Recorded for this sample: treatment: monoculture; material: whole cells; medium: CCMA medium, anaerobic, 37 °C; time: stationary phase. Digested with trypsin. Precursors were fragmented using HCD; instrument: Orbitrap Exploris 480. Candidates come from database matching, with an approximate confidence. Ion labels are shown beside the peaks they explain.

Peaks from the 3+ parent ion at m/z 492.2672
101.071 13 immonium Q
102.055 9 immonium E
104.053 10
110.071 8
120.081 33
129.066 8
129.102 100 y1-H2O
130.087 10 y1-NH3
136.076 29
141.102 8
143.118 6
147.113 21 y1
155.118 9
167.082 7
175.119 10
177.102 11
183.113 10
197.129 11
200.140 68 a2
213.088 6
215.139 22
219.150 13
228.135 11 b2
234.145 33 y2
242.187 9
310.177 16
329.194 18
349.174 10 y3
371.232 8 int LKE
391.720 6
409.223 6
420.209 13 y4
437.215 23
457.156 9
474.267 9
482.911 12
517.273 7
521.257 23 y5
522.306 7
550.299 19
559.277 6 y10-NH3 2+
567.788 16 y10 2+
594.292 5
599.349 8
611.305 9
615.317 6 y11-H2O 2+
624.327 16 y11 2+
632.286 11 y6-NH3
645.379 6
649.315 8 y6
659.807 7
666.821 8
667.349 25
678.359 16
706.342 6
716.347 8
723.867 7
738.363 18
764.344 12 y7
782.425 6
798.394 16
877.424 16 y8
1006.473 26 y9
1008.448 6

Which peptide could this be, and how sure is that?
NILKELDQTADSK
Confidence in the match: 0.99
Alternatives: none

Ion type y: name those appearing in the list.
y1, y2, y3, y4, y5, y6, y7, y8, y9, y10 and y11.

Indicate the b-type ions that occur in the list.
b2.